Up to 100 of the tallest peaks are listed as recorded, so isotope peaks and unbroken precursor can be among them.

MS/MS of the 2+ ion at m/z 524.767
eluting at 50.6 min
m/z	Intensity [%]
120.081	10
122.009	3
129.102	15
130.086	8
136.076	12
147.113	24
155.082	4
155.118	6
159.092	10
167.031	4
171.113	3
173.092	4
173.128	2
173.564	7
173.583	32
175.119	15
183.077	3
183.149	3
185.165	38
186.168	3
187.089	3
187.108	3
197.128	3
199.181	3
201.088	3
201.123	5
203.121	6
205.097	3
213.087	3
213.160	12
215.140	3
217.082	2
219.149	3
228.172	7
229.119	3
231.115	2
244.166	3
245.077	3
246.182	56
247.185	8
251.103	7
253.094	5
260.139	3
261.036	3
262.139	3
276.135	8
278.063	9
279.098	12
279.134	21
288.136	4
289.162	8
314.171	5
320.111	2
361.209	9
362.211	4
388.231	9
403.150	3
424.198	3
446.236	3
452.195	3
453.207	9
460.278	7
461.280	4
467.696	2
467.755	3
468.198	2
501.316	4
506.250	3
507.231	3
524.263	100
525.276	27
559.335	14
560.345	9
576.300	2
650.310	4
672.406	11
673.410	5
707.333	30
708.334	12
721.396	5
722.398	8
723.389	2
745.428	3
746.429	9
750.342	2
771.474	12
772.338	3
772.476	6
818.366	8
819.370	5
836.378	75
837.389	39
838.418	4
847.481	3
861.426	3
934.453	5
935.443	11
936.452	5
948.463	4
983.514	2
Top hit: LVEGC[+45.9877]LVGGR
Estimated probability: 0.99
Mods: methylthio (MMTS) blocking on C5
Formula: C43H77N13O13S2
Calculated monoisotopic mass: 1047.5205 Da
Cleavages seen: 8 of 9
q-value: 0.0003
Source protein: NADH dehydrogenase [ubiquinone] flavoprotein 1, mitochondrial (Ndufv1, Q91YT0)
Location: 138-147
Order taken from the database: none
Marked peaks: 175.119: y1 +R, 289.162: y3 +GG, 388.231: y4 +V, 501.316: y5 +L, 650.310: y6 +C[+45.9877], 707.333: y7 +G, 836.378: y8 +E, 935.443: y9 +V, 213.160: b2 +LV, 818.366: y8-H2O, 185.165: a2, 320.111: GC[+45.9877]L internal, 186.168: a2 13C, 708.334: y7 13C, 819.370: y8-H2O 13C, 837.389: y8 13C, 936.452: y9 13C

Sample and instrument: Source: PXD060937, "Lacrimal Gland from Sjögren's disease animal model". Taxon: Mus musculus. Conditions of this sample: material: lacrimal gland; strain: NOR/LtJ (NOD-derived); health: Sjögren's disease model (dry eye); time: 38 weeks of age; extract: urea lysate, S-Trap tryptic digest. Digestion protease: trypsin. Fragmentation: HCD; instrument: Orbitrap Fusion ETD.